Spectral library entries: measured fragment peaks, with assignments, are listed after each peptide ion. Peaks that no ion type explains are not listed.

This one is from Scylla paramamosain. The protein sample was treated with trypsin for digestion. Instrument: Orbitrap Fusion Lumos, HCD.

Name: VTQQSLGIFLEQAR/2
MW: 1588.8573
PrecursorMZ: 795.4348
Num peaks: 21
101.071 43 imm. Q
102.055 14 imm. E
120.081 53 imm. F
158.092 15 y1-NH3
173.128 34 a2
175.119 48 y1
183.113 24 b2-H2O
201.123 34 b2
301.187 17 a3
311.171 25 b3-H2O
318.181 15 internal-GIF
374.215 26 y3
503.257 15 y4
616.339 21 y5
763.409 51 y6
876.493 20 y7
933.515 100 y8
1046.600 41 y9
1133.632 66 y10
1244.662 15 y11-NH3
1261.690 30 y11
How sure: confident, 99%

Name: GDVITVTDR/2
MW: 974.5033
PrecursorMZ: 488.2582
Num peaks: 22
112.087 6 imm. R-NH3
158.092 13 y1-NH3
173.056 9 b2
173.128 10 internal-TV-CO
175.119 76 y1
187.144 6 internal-IT-CO
197.128 7 internal-IT-H2O
201.123 14 internal-TV
215.139 9 internal-IT
217.082 5 internal-TD
244.129 8 a3
272.124 21 b3
273.119 9 y2-NH3
290.146 4 y2
374.167 15 y3-NH3
391.193 11 y3
490.261 23 y4
573.300 4 y5-H2O
574.281 4 y5-NH3
591.309 100 y5
704.393 45 y6
803.461 5 y7
How sure: confident, 99%

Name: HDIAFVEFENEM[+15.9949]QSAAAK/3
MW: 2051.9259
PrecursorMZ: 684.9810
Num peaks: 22
101.071 23 imm. Q
102.055 22 imm. E
110.071 85 imm. H
120.081 100 imm. F
129.102 39 y1-H2O
130.086 15 y1-NH3
147.113 22 y1
201.123 11 y2-NH3
212.103 12 internal-SAA-H2O
218.150 15 y2
230.114 10 internal-SAA
253.093 38 b2
289.187 11 y3
348.167 14 b3-H2O
366.177 22 b3
430.229 11 y5-NH3
437.215 33 b4
447.257 11 y5
556.289 9 a5
584.284 34 b5
683.353 16 b6
812.393 20 b7
How sure: confident, 99%

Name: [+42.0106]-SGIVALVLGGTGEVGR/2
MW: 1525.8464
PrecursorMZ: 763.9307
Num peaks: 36
112.087 5 imm. R-NH3
143.118 7 internal-GI-CO
157.133 5 internal-AL-CO
158.092 7 y1-NH3
169.061 6 b2-H2O
171.113 11 internal-GI
175.119 31 y1
185.128 5 internal-AL
185.165 10 internal-IV-CO
187.071 8 b2
201.123 7 internal-EV-CO
213.160 8 internal-IV
215.114 6 y2-NH3
229.118 5 internal-EV
232.140 10 y2
270.181 5 internal-GIV
272.160 36 a3
284.197 10 internal-IVA
288.119 5 internal-TGE
300.155 95 b3
314.182 7 y3-NH3
331.209 18 y3
381.213 6 b4-H2O
399.224 100 b4
470.261 76 b5
517.273 8 y5
583.346 15 b6
675.341 20 y7
714.352 6 y8-H2O
732.363 64 y8
845.447 46 y9
926.502 5 y10-H2O
944.515 28 y10
1057.602 12 y11
1128.640 19 y12
1227.704 7 y13
How sure: confident, 99%